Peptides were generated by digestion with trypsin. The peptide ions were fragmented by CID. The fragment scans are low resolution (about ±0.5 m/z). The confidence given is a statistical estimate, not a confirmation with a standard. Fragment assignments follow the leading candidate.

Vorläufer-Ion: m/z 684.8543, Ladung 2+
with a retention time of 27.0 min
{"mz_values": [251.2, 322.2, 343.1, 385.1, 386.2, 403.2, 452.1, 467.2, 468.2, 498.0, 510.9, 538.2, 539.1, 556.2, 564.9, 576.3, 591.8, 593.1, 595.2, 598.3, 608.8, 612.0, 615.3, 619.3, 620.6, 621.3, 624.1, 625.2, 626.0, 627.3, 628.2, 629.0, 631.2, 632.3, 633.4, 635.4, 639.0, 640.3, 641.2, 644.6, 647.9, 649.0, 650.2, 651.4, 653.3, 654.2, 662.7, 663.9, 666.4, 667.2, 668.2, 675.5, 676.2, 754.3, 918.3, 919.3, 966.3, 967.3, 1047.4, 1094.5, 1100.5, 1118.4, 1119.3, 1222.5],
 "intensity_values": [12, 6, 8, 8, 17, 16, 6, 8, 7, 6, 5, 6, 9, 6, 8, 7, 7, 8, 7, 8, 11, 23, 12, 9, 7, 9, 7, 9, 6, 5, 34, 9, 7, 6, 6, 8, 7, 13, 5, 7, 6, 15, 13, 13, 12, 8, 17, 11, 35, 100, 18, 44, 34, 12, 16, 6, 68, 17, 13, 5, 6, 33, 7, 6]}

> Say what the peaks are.
403.2 is y4; 615.3 is y6 +PD; 386.2 is y7++ +R; 918.3 is y8 +F; 1047.4 is y9 +E; 1118.4 is y10 +A; 628.2 is y11++ +H; 251.2 is b2 +LH; 322.2 is b3 +A; 598.3 is b5 +EF; 754.3 is b6 +R; 966.3 is b8 +PD; 1094.5 is b9 +Q; 1222.5 is b11 +GA; 385.1 is y4-H2O; 1100.5 is y10-H2O; 619.3 is y11-H2O++; 675.5 is precursor-H2O++; 919.3 is y8 isotope; 967.3 is b8 isotope; 1119.3 is y10 isotope

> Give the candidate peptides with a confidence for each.
1. LHAEFRPDQGAK	99%

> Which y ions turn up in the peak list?
y4, y6, y7, y8, y9, y10 and y11.

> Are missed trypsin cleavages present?
No, none.